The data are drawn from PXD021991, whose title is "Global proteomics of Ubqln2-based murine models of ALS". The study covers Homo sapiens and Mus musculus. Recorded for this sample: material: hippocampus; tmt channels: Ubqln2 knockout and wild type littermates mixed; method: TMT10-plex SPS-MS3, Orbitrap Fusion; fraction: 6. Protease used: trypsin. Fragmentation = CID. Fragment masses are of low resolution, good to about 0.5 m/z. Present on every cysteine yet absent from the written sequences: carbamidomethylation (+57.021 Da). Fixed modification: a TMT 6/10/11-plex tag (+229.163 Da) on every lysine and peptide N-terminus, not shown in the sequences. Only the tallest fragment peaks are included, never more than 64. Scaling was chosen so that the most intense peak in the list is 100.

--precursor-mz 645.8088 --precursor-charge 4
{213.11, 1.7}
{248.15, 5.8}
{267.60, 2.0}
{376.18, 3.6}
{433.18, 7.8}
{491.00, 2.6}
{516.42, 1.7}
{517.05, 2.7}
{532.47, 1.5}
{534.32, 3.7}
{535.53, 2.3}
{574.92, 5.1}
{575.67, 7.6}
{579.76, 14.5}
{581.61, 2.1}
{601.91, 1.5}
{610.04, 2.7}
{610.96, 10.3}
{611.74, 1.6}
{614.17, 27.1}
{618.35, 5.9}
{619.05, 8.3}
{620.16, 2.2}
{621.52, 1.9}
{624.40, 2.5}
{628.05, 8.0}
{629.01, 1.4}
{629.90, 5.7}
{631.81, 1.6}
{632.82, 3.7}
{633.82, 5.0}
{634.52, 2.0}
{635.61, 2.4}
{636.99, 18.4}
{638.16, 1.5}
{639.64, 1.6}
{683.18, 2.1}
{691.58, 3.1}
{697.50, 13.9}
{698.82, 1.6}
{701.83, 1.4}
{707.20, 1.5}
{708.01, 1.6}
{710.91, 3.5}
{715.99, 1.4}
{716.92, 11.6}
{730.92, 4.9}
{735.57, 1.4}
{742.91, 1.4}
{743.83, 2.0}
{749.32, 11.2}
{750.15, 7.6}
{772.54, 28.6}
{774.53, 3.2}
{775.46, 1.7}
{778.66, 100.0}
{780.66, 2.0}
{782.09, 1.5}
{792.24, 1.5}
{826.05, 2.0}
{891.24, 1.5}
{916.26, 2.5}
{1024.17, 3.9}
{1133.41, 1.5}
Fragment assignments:
376.18 y1
433.18 y2
534.32 y3
749.32 y19-H2O+++
1024.17 b17++
Candidate peptides: {"SCSGVMEFSTSGHAYTDTGK": "fairly confident"}
Mods: only the fixed ones; Formula: C103[13C]8H172N26[15N]2O38S2; Calculated mass: 2579.2038 Da; Cleavages seen: 3 of 19; Precursor neutral mass: 2579.206 Da